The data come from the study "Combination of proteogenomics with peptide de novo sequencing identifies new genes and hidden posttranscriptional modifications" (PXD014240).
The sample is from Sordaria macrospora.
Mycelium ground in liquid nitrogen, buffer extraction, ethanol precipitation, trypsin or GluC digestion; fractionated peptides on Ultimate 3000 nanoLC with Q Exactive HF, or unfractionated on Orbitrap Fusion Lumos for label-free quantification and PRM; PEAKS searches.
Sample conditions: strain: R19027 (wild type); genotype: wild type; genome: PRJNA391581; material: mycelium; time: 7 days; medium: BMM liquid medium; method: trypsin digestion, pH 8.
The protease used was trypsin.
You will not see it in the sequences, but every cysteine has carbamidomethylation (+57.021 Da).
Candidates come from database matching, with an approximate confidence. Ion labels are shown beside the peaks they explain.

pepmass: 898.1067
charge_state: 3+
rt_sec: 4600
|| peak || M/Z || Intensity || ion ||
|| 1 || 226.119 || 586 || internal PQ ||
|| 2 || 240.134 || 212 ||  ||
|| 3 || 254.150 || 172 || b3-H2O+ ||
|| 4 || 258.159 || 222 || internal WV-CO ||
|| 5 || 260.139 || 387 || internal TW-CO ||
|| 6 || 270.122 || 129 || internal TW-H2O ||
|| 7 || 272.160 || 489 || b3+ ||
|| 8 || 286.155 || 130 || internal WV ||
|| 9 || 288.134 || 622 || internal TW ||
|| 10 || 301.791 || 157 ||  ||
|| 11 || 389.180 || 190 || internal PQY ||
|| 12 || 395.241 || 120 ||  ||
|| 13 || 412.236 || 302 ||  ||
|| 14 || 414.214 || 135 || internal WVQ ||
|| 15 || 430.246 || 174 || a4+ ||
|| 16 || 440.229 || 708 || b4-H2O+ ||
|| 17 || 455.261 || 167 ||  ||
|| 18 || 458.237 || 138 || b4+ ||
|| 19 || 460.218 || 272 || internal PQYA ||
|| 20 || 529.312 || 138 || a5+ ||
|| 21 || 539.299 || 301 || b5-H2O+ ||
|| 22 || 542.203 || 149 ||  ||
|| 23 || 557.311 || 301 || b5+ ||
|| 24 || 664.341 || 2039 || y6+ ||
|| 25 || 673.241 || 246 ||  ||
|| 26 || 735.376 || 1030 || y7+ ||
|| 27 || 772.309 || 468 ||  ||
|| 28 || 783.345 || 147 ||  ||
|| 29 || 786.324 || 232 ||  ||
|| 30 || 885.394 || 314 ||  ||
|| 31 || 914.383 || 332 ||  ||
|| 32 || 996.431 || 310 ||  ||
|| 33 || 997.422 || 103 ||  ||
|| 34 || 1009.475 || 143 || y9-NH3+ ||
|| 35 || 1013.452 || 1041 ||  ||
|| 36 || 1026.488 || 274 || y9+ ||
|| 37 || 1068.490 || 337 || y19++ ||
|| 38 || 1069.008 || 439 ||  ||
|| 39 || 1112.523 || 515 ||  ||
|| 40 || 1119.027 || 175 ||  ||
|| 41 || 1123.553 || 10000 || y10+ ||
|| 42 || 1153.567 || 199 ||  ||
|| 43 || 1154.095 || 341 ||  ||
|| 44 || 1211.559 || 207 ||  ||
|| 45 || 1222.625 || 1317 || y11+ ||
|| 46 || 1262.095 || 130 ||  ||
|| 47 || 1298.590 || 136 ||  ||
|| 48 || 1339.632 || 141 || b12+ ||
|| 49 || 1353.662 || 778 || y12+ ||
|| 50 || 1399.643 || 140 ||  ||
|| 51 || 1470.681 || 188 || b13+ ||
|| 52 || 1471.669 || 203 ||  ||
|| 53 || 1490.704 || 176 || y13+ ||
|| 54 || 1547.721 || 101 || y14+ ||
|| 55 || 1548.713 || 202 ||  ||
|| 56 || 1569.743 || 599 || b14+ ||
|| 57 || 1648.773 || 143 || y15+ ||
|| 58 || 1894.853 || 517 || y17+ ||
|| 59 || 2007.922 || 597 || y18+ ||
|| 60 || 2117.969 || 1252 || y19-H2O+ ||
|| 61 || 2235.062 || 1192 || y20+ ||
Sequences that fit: {"GLTWVQIDMTGHMVPQYAPSAAYR": "99%"}
Precursor mass error: +1.7 ppm
Matched intensity: 79%
Bond coverage: 14 of 23
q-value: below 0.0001
Source protein: Carboxypeptidase (SMACR_06613, A0A8S8ZLP6)
Position in protein: 494-517
Neutral mass: 2691.298 Da
Residues the ladder does not order: G1-T3, D8-M9, Q16-Y17, P19-R24